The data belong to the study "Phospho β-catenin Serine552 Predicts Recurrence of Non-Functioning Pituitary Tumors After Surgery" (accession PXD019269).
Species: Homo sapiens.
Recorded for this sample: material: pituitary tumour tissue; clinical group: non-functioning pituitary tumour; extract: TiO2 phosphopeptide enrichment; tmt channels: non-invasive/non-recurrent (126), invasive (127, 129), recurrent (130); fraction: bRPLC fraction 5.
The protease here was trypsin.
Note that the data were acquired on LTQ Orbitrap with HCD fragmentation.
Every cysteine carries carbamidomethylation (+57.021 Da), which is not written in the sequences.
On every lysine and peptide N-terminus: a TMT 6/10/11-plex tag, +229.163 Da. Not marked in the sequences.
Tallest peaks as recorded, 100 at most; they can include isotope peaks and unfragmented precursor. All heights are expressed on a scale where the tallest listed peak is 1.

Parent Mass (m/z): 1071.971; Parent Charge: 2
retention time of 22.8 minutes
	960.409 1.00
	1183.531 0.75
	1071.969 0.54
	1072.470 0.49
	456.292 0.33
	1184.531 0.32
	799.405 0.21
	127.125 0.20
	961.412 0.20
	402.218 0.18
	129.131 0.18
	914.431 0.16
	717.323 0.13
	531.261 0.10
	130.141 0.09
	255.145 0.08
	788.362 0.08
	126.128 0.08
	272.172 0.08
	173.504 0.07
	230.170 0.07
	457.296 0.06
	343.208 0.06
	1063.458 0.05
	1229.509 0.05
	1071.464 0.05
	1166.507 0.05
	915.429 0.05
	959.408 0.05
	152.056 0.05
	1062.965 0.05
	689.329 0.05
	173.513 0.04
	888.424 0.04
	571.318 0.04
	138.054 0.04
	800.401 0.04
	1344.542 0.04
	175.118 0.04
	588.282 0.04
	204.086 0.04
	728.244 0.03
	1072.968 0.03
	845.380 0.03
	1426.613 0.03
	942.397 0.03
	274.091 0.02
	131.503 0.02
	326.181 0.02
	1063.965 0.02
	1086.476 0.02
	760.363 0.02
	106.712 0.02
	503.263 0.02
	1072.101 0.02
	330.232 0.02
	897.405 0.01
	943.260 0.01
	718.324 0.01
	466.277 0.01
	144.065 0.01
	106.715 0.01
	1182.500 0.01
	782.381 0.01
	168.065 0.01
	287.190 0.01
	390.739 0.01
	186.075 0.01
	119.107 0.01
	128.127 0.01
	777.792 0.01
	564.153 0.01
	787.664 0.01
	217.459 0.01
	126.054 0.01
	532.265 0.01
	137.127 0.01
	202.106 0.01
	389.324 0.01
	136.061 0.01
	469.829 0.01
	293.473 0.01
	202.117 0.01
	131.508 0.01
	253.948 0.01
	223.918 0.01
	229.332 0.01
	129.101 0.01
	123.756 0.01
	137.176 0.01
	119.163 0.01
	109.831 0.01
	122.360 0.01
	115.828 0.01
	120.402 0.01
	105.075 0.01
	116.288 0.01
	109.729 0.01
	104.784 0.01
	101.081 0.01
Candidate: GDEGEAGDPGDDNNDIAPR 99%
PTMs: only the fixed ones
Monoisotopic mass: 2141.9300 Da
Backbone bonds with an ion: 16 of 18
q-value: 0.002
Taxon: Homo sapiens
Observed mass: 2141.927 Da
Stretches of unproven order: G10-D11
Matched peaks: reporter (126.13), reporter (127.13), reporter (128.13), reporter (129.13), reporter (130.14), y1 (175.12), cleaved tag (230.17), y2-NH3 (255.15), y2 (272.17), b1 (287.19), y3-NH3 (326.18), y3 (343.21), b2 (402.22), y4 (456.29), y4 isotope (457.30), a3 (503.26), b3 (531.26), b3 isotope (532.27), y5 (571.32), b4 (588.28), a5 (689.33), b5 (717.32), b5 isotope (718.32), a6 (760.36), y7-NH3 (782.38), b6 (788.36), y7 (799.41), y7 isotope (800.40), b7 (845.38), y8-NH3 (897.41), y8 (914.43), y8 isotope (915.43), b8-H2O (942.40), b8 (960.41), b8 isotope (961.41), parent-H2O(2+) (1062.97), parent-H2O(2+) isotope (1063.46), parent-H2O(2+) 2nd isotope (1063.97), parent(2+) (1071.97), parent(2+) isotope (1072.47), parent(2+) 2nd isotope (1072.97), y10 (1086.48), y11-NH3 (1166.51), y11 (1183.53), y11 isotope (1184.53), b11 (1229.51), b12 (1344.54), y14 (1426.61)